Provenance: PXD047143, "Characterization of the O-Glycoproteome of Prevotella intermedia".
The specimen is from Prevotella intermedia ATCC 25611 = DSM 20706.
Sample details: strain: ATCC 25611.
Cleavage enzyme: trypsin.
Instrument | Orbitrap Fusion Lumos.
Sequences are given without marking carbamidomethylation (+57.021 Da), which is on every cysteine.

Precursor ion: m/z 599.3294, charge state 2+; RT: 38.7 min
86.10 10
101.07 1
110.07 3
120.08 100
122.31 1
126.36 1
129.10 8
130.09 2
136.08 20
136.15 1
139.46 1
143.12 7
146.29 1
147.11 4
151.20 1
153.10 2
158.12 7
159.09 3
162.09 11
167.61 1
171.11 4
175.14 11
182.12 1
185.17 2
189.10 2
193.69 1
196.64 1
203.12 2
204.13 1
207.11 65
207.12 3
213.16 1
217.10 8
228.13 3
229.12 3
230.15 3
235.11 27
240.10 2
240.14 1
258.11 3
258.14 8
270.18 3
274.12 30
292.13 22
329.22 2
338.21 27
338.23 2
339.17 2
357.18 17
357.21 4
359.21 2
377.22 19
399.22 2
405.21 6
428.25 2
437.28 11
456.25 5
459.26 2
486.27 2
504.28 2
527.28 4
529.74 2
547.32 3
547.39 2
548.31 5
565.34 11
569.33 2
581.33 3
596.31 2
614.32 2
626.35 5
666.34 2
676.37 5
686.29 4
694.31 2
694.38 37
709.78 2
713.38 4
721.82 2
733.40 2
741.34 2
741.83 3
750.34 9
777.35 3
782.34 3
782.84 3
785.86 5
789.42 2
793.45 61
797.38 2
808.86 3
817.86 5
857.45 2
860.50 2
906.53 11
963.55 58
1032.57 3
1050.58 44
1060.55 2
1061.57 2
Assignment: FSGLIE[+14.0157]QVYK (80%)
Precursor neutral mass: 1196.644 Da
Peak identities: 86.10 [imm(L/I)], 101.07 [imm(Q)], 120.08 [imm(F)], 129.10 [y1-H2O], 130.09 [y1-NH3], 136.08 [imm(Y)], 143.12 [internal-GL-CO], 147.11 [y1], 171.11 [internal-GL], 207.11 [a2], 217.10 [b2-H2O], 228.13 [internal-QV], 235.11 [b2], 240.14 [internal-SGL-H2O], 258.14 [internal-SGL], 274.12 [b3-H2O], 292.13 [b3], 377.22 [a4], 405.21 [b4], 789.42 [b7], 793.45 [y6], 906.53 [y7], 963.55 [y8], 1032.57 [y9-H2O], 1050.58 [y9]